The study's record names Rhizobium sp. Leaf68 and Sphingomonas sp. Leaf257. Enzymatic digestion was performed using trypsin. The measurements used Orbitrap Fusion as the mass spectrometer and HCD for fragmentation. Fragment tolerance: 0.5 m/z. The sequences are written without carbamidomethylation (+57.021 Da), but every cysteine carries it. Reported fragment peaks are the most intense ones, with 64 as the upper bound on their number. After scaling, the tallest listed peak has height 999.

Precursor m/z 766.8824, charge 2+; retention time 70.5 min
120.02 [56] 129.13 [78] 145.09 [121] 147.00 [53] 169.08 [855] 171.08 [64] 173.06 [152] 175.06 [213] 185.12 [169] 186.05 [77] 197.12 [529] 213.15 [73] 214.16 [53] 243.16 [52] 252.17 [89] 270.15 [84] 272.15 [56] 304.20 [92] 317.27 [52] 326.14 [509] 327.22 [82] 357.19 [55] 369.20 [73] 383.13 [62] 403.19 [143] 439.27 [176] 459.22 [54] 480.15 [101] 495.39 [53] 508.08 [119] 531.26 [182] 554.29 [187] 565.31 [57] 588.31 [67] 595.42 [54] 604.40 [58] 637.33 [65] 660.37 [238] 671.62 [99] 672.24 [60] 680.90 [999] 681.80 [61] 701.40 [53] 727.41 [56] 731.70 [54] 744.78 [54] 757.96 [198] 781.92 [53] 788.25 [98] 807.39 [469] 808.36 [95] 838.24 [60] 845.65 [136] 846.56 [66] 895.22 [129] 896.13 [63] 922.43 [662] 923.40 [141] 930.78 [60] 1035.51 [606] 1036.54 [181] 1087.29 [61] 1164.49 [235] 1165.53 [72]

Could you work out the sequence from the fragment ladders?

The uncharged mass of the precursor at m/z 766.8824 (2+) is 1531.750 Da.

Here is the y series, read from the C-terminus and starting from water plus a proton (19.018):
y1 175.06: +156.04 = R
y2 304.20: +129.14 = E
y3 403.19: +98.99 = V
y4 531.26: +128.07 = K/Q
y5 660.37: +129.11 = E
y6 807.39: +147.02 = F
y7 922.43: +115.04 = D
y8 1035.51: +113.08 = L/I
y9 1164.49: +128.98 = E
Taking the last y ion from MH+ leaves 368.27 = a stretch of undetermined residues

From a start of one proton (1.007), the b ions read from the N-terminal end:
b2 173.06: +172.05 = a gap (could be A + T, or D + G, in either order)
b3 270.15: +97.09 = P
b4 369.20: +99.05 = V

These steps get as far as {172.05}PVELDFE(K/Q)VER, leaving the gaps open. L is written for L/I.

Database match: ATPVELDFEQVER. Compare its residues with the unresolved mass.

AT accounts for the 172.05 gap (calc. 172.085).
Total: 1531.752 Da calculated, 1531.750 Da from the precursor.

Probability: 99%
Labelled peaks: 120.02 immonium F, 145.09 a2, 173.06 b2, 175.06 y1, 252.17 b3-H2O, 270.15 b3, 304.20 y2, 369.20 b4, 403.19 y3, 480.15 b5-H2O, 531.26 y4, 660.37 y5, 680.90 y11(2+), 757.96 precursor-H2O(2+), 807.39 y6, 808.36 y6 isotope, 922.43 y7, 923.40 y7 isotope, 1035.51 y8, 1036.54 y8 isotope, 1164.49 y9, 1165.53 y9 isotope